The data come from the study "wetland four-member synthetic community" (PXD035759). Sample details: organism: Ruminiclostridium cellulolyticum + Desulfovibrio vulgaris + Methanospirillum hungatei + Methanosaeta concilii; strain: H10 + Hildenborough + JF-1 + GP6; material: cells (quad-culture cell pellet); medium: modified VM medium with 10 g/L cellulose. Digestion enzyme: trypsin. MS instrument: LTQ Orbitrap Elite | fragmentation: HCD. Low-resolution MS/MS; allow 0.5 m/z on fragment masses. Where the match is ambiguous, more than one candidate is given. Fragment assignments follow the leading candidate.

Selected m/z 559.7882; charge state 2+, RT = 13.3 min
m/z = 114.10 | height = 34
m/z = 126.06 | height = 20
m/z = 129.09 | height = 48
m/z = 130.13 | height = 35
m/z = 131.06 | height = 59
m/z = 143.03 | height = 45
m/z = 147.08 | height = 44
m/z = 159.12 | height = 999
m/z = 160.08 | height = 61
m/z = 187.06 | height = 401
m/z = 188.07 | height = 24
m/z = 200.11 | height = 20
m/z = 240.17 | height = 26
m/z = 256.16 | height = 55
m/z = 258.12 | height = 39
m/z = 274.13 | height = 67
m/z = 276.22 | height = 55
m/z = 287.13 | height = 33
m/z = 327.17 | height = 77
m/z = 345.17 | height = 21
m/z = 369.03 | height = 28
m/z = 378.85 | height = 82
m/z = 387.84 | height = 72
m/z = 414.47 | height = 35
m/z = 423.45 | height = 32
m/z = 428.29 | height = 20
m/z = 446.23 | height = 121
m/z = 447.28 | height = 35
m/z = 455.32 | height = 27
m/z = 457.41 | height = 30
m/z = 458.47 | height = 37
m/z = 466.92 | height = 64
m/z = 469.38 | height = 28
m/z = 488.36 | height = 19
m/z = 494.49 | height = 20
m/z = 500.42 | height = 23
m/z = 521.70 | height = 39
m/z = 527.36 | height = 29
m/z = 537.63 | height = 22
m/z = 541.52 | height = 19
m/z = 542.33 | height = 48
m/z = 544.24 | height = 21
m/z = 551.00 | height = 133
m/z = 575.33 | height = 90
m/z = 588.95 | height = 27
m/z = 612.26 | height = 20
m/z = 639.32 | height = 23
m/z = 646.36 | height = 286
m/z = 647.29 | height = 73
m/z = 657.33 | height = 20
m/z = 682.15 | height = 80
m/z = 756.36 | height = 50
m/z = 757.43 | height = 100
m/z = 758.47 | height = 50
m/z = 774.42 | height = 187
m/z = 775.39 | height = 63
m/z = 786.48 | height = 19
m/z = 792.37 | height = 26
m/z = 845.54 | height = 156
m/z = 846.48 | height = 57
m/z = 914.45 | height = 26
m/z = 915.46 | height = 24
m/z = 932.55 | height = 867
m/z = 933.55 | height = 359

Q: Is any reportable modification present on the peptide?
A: The answer is no.

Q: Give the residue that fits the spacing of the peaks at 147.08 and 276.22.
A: A difference of 129.14 is observed; it matches glutamate (E), residue mass 129.04.

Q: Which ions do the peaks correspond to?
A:
147.08: y1
276.22: y2
446.23: y4
575.33: y5
646.36: y6
774.42: y7
845.54: y8
932.55: y9
187.06: b2
274.13: b3
345.17: b4
544.24: b6
129.09: y1-H2O
258.12: y2-H2O
428.29: y4-H2O
756.36: y7-H2O
757.43: y7-NH3
378.85: y7-H2O 2+
914.45: y9-H2O
256.16: b3-H2O
327.17: b4-H2O
455.32: b5-H2O
527.36: b6-NH3
159.12: a2
551.00: parent-H2O 2+
447.28: y4 13C
647.29: y6 13C
758.47: y7-NH3 13C
775.39: y7 13C
846.48: y8 13C
933.55: y9 13C

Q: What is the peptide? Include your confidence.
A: SVSAQAEGIEK
Confidence: secure